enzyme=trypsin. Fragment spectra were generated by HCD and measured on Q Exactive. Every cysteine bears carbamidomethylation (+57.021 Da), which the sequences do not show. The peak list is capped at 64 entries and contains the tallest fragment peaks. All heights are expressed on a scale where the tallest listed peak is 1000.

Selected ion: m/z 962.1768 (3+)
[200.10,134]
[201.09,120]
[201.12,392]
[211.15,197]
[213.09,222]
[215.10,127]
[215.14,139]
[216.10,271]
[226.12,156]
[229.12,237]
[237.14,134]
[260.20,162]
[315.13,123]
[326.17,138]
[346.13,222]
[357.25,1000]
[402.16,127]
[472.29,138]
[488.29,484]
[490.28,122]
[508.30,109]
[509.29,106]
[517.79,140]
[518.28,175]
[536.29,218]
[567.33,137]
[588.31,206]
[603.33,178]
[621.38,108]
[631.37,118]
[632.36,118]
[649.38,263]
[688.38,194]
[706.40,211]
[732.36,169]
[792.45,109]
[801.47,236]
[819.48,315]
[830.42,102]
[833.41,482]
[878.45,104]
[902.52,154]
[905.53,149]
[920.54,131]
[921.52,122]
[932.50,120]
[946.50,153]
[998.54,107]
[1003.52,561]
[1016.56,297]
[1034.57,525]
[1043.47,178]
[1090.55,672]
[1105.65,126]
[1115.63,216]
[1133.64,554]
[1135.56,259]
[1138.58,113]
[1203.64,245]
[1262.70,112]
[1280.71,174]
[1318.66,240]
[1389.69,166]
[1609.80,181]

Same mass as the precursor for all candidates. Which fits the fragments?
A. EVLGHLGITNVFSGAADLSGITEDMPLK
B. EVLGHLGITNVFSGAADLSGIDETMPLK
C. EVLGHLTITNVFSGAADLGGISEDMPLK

(A)
Compare the matched b and y ions: 23 for A, 21 for B and 8 for C.

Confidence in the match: 99%
Ions assigned:
y3 357.25
y10 1090.55
y9 1003.52
b11 1133.64
b10 1034.57
y4 488.29
y7 833.41
a2 201.12
b8 819.48
b10-H2O 1016.56
internal TN 216.10
b6 649.38
y11 1203.64
y12 1318.66
b2 229.12
b8-H2O 801.47
internal TED 346.13
b5 536.29
b11-H2O 1115.63
b7 706.40
internal PL 211.15
b7-H2O 688.38
y5 603.33
b5-H2O 518.28
b12 1280.71
y6 732.36
y13 1389.69
y2 260.20
b9-H2O 902.52
y8 946.50
b10++ 517.79
internal IT 215.14
b11++ 567.33
internal GAA 200.10
b9 920.54
a11 1105.65
internal GAAD 315.13
b19-H2O++ 932.50
b6-H2O 631.37
b12-H2O 1262.70
a6 621.38